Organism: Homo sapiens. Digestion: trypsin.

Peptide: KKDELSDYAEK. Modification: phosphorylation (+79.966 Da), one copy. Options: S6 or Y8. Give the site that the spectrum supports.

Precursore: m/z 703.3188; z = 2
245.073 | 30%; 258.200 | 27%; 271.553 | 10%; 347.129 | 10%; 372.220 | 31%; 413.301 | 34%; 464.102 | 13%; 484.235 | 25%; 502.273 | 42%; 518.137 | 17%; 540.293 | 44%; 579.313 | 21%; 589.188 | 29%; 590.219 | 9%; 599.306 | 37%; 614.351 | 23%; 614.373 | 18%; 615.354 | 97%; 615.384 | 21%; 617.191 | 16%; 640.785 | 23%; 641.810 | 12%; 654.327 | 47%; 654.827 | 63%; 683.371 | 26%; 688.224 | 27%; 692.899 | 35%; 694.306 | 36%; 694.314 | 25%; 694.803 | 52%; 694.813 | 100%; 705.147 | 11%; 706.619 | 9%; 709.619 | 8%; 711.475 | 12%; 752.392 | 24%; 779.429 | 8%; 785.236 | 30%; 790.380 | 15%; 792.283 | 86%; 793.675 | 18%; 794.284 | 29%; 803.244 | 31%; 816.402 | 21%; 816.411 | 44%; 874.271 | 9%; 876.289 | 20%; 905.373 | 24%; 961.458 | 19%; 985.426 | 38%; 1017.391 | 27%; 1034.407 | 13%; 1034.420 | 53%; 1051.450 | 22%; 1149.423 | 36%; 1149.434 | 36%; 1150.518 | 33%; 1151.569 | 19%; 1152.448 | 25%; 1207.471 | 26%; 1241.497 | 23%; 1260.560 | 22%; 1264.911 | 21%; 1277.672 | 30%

The modification is on Y8: KKDELSDY[Phospho]AEK. Agreement with y4+ at 590.219 and b7+ at 816.411 is found for Y8 but not for S6.

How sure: 0.99
Labelled peaks: 372.220 (b3+), 484.235 (b4-NH3+), 590.219 (y4+), 614.351 (b5+), 654.327 (prec-H3PO4++), 654.827 (prec-H3PO4++ M+1), 683.371 (b6-H2O+), 688.224 (y5-NH3+), 694.314 (prec-H2O++), 694.803 (prec-NH3++), 792.283 (y6+), 816.411 (b7+), 905.373 (y7+), 1017.391 (y8-NH3+), 1034.407 (y8+), 1149.434 (y9+), 1241.497 (b10-H2O+)